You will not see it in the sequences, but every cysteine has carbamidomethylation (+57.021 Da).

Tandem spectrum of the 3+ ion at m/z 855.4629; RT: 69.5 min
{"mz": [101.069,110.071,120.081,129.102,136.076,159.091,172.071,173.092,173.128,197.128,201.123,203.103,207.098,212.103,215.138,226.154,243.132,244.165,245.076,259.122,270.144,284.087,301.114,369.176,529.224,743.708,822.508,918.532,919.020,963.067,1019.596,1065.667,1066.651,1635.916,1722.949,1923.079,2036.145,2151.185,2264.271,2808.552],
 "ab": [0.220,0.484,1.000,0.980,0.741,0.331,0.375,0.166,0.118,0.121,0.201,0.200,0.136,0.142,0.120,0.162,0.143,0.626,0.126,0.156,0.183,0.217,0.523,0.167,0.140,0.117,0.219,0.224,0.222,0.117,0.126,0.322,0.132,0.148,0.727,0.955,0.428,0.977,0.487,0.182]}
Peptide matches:
- GNELDLSLSDLNEVPVKELAALPK (highly likely, 90%)
Mods: none
Chemical formula: C113H190N28O39
Theoretical neutral mass: 2563.3745 Da
Precursor mass error: -3.0 ppm
Protein match: Leucine-rich repeat-containing protein 59 (Lrrc59, Q922Q8)
Protein positions: 17-40
Organism: Mus musculus
Measured neutral mass: 2563.367 Da
Stretches of unproven order: G1-N2, D10-V14, P15-L22, P23-K24
Ion assignments: y1-H2O+ at 129.102, y20+ at 2151.185, y18+ at 1923.079, y16+ at 1722.949, y2+ at 244.165, b3+ at 301.114, y21+ at 2264.271, y19+ at 2036.145, b2+ at 172.071, y10+ at 1065.667, y17++ at 918.532, b3-NH3+ at 284.087, internal LS at 201.123, y2-H2O+ at 226.154, y15+ at 1635.916, internal EL at 243.132, b5+ at 529.224, internal VP at 197.128, internal EL-CO at 215.138, internal LS-CO at 173.128

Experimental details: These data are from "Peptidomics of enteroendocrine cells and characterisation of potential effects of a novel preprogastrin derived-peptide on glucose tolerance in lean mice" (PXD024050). The sample analysed here came from Mus musculus. Digestion: none; peptides measured without protease treatment. What were the spectra measured on? Q Exactive.